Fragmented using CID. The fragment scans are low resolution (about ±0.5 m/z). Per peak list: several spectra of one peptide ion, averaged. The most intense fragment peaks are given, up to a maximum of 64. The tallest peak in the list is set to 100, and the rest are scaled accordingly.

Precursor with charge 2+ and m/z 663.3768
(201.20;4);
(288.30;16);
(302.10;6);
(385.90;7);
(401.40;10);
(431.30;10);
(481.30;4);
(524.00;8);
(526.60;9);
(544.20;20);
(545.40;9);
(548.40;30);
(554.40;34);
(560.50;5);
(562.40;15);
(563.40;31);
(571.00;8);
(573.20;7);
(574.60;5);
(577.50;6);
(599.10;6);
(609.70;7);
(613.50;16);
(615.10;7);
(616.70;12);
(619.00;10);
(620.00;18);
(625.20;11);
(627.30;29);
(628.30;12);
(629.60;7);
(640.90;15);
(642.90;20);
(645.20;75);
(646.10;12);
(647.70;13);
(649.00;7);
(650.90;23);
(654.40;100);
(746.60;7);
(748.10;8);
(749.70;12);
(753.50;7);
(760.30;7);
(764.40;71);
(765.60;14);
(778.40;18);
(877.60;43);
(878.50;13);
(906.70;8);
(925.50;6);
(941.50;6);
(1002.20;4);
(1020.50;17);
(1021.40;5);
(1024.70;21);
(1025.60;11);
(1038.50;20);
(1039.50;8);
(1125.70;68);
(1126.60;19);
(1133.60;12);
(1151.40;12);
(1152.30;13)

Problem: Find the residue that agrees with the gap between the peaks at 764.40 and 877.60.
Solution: The spacing comes out at 113.20. That corresponds to leucine or isoleucine (L/I), residue mass 113.08.

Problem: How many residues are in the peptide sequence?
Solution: Residues: 11.

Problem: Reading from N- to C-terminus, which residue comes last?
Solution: R (arginine).

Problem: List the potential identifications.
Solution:
1. TVTFLTDFIIR, 99%

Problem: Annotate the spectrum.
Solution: p-H2O++ at 654.40; y6 at 764.40; y9 at 1125.70; y7 at 877.60; y9-H2O++ at 554.40; y9++ at 563.40; y4 at 548.40; y8 at 1024.70; b9 at 1038.50; y9 13C at 1126.60; b7 at 778.40; y2 at 288.30; b5 at 562.40; y6 13C at 765.60; y7 13C at 878.50; b10-H2O at 1133.60; y8 13C at 1025.60; b4-H2O at 431.30; y3 at 401.40; b9 13C at 1039.50; y6-H2O at 746.60; b8 at 925.50; b3 at 302.10; b2 at 201.20

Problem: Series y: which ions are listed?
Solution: y2, y3, y4, y6, y7, y8 and y9.